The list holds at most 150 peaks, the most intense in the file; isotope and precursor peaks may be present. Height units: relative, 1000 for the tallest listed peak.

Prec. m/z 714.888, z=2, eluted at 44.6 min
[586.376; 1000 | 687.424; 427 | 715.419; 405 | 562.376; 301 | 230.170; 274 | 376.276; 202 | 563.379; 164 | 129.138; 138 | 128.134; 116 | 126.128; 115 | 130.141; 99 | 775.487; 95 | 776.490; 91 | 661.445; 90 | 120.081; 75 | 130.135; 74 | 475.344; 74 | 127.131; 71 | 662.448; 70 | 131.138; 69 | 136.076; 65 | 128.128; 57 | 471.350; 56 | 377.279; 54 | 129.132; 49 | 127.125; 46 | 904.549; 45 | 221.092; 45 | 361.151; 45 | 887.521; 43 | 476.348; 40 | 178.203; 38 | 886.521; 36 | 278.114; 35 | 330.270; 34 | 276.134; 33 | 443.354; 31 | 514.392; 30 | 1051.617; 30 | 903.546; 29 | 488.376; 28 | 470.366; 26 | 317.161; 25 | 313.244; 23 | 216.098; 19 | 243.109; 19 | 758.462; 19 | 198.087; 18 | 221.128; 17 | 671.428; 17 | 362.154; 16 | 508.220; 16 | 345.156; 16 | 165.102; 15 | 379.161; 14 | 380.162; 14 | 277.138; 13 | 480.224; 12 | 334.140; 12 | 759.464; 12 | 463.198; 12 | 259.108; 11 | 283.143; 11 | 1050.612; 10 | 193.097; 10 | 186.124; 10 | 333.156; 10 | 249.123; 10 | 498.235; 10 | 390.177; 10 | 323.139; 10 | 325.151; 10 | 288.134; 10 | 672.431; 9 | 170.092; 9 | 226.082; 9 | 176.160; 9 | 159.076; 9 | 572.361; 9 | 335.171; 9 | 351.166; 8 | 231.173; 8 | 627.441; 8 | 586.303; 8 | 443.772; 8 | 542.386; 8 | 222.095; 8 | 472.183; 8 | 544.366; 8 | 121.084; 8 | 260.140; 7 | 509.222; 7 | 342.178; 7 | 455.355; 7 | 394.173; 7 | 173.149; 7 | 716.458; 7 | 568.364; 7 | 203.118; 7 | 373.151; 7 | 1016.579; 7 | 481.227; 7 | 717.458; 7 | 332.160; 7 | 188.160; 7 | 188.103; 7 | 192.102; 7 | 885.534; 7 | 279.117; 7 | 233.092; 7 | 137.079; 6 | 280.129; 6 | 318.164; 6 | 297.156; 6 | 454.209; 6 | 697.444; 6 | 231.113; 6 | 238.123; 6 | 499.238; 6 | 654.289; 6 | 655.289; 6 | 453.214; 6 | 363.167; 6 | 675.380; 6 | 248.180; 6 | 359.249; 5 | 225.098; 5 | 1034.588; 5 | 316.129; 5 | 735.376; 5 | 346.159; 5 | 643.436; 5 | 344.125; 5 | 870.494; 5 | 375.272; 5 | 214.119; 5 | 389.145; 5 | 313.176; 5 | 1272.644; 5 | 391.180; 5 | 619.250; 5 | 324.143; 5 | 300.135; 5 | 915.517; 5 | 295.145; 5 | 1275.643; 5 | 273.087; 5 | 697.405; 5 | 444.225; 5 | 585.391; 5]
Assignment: YGGTFQNVSVK[TMT6plex], firm, 99%
Mods: a TMT 6/10/11-plex tag on K11 | Elemental formula: C62[13C]4H102N15[15N]O19 | Calculated monoisotopic mass: 1427.7612 Da | Matched intensity: 50% | Bond coverage: 9 of 10 | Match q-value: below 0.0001 | Protein match: AP-2 complex subunit alpha-2 (Ap2a2, P17427) | Location: 807-817 | Protein's organism: Mus musculus | Measured neutral mass: 1427.761 Da
Assignments: [(376.28, "y1"), (475.34, "y2"), (562.38, "y3"), (661.45, "y4"), (775.49, "y5"), (903.55, "y6"), (1050.61, "y7"), (221.09, "b2"), (278.11, "b3"), (379.16, "b4"), (654.29, "b6"), (359.25, "y1-NH3"), (544.37, "y3-H2O"), (643.44, "y4-H2O"), (758.46, "y5-NH3"), (885.53, "y6-H2O"), (886.52, "y6-NH3"), (361.15, "b4-H2O"), (508.22, "b5-H2O"), (193.10, "a2"), (351.17, "a4"), (198.09, "GGT-H2O internal"), (216.10, "GGT internal"), (342.18, "QNV internal"), (363.17, "GGTF internal"), (390.18, "FQN internal"), (120.08, "Imm-F"), (136.08, "Imm-Y"), (230.17, "whole tag"), (126.13, "reporter ion"), (127.13, "reporter ion"), (127.13, "reporter ion"), (128.13, "reporter ion"), (128.13, "reporter ion"), (129.13, "reporter ion"), (129.14, "reporter ion"), (130.14, "reporter ion"), (130.14, "reporter ion"), (131.14, "reporter ion"), (121.08, "Imm-F M+1"), (137.08, "Imm-Y M+1"), (222.10, "b2 M+1"), (231.17, "whole tag M+1"), (279.12, "b3 M+1"), (362.15, "b4-H2O M+1"), (377.28, "y1 M+1"), (391.18, "FQN internal M+1"), (476.35, "y2 M+1"), (509.22, "b5-H2O M+1"), (563.38, "y3 M+1"), (662.45, "y4 M+1"), (759.46, "y5-NH3 M+1"), (776.49, "y5 M+1")]

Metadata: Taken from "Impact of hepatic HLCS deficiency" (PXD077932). The sample originates from Mus musculus. Experimental condition: run type: fraction series; material: liver; genotype: Hlcs floxed; time: 24 h fasted; tmt mix: eGFP-injected control and iCre-injected Hlcs liver knockout; fraction: 14. The proteins were cleaved with trypsin. The peptide ions were fragmented by HCD; the mass spectrometer was Orbitrap Fusion Lumos.